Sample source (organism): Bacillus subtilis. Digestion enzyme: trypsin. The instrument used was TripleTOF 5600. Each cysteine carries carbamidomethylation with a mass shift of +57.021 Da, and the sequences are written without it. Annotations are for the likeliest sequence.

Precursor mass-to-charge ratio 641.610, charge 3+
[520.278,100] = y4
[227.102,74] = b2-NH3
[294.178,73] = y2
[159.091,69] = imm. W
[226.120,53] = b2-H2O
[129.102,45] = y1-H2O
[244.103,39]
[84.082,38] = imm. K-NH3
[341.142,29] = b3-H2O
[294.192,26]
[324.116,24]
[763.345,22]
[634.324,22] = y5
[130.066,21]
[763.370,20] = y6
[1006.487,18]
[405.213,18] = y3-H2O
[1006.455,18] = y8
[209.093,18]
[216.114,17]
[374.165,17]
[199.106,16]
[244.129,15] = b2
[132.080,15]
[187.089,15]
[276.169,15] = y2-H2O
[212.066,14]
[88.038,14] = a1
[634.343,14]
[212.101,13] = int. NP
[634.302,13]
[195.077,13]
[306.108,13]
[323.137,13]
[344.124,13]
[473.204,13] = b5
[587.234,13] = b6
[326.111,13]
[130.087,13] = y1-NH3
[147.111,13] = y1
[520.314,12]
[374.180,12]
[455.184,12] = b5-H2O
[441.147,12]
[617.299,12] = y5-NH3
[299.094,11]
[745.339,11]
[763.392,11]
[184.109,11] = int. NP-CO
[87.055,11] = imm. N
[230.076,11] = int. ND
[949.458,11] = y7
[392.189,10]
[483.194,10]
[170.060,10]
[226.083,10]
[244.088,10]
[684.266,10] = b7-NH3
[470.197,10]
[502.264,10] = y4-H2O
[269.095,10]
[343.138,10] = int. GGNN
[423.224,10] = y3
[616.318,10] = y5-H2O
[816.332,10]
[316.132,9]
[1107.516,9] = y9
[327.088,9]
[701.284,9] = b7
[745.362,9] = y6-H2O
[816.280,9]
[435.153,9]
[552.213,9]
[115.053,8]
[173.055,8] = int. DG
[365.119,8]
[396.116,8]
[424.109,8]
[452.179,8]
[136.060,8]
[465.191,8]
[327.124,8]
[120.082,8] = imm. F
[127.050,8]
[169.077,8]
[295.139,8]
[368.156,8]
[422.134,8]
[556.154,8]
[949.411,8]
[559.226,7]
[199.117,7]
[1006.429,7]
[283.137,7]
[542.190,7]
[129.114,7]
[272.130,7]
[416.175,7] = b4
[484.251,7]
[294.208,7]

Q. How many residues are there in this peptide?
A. Its length is 17 residues.

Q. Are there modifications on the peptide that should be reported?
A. No modification to report.

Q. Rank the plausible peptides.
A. DKDGGNNDTGWENPEFK
How sure: high, 99%

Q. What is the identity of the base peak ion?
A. It is y4 at m/z 520.278: the last 4 residues (PEFK), charge 1+.

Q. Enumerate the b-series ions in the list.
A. b2, b4, b5, b6 and b7.

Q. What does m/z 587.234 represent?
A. Peak at m/z 587.234, assigned b6: the first 6 residues (DKDGGN), charge 1+.

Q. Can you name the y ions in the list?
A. y1, y2, y3, y4, y5, y6, y7, y8 and y9.